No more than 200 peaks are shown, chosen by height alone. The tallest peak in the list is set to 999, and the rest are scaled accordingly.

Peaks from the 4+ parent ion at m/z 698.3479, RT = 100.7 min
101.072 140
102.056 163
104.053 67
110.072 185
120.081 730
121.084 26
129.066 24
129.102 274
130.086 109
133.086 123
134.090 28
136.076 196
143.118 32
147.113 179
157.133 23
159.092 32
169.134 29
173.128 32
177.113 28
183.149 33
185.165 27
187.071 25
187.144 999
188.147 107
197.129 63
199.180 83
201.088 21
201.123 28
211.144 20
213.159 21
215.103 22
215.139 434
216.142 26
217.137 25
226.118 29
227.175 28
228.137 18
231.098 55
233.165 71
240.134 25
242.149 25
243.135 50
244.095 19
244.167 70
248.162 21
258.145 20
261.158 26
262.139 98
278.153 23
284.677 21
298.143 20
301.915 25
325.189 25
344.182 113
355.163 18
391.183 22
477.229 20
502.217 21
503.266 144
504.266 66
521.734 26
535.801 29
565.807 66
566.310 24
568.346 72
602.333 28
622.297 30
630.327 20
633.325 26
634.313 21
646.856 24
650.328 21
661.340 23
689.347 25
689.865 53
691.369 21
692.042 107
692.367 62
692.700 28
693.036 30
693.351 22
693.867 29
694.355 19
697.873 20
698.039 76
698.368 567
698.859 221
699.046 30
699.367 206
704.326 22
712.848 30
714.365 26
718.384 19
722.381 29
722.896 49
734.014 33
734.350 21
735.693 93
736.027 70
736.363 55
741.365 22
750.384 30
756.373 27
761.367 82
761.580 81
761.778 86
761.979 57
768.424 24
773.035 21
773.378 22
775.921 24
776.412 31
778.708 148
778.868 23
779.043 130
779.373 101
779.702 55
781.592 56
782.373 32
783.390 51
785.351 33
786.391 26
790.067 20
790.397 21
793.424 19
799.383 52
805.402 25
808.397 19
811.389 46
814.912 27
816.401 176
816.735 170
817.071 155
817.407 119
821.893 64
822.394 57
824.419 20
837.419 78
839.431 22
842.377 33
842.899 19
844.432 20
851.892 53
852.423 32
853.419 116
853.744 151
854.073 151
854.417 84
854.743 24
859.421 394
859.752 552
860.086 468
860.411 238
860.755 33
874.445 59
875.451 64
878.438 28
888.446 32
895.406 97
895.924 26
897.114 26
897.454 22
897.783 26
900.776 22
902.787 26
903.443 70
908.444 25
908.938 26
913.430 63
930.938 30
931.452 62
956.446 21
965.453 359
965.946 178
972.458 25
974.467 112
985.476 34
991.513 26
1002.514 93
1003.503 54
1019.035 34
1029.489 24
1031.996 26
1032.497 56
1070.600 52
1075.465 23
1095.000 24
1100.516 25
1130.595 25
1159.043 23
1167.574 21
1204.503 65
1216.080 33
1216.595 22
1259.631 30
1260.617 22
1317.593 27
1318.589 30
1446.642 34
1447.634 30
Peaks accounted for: 147.11: y1+ | 262.14: y2+ | 391.18: y3+ | 761.37: y6+ | 874.45: y7+ | 1002.51: y8+ | 1130.60: y9+ | 565.81: y9++ | 630.33: y10++ | 722.38: y12++ | 735.69: y19+++ | 778.71: y20+++ | 816.40: y21+++ | 859.42: y22+++ | 897.11: y23+++ | 215.14: b2+ | 344.18: b3+ | 129.10: y1-H2O+ | 130.09: y1-NH3+ | 985.48: y8-NH3+ | 1159.04: y20-NH3++ | 197.13: b2-H2O+ | 956.45: b9-NH3+ | 187.14: a2+ | 101.07: Imm-Q | 102.06: Imm-E | 104.05: Imm-M | 188.15: a2+ isotope | 216.14: b2+ isotope | 566.31: y9++ isotope | 736.03: y19+++ isotope | 736.36: y19+++ 2nd isotope | 779.04: y20+++ isotope | 779.37: y20+++ 2nd isotope | 779.70: y20+++ 3rd isotope | 816.74: y21+++ isotope | 817.07: y21+++ 2nd isotope | 817.41: y21+++ 3rd isotope | 859.75: y22+++ isotope | 860.09: y22+++ 2nd isotope | 875.45: y7+ isotope | 897.45: y23+++ isotope | 897.78: y23+++ 2nd isotope
Top candidate: TLEIEACRGMNEALEKQLQELEDK
Estimated confidence: secure
Modifications: none; Elemental formula: C116H196N32O43S2; Share of listed intensity explained: 42%; Bond coverage: 14 of 23; Protein: Neurofilament light polypeptide (Nefl, P08551); Residues the ladder does not order: A6-E12, A13-L14, Q19-L21

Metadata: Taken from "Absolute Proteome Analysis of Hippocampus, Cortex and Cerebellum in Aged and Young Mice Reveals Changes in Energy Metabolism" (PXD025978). Origin (species): Mus musculus. Sample conditions: strain: C57BL/10J; extract: SDS lysate, MED FASP LysC and trypsin digest. Proteins were proteolysed with trypsin. Instrument = Q Exactive HF; fragmentation = HCD.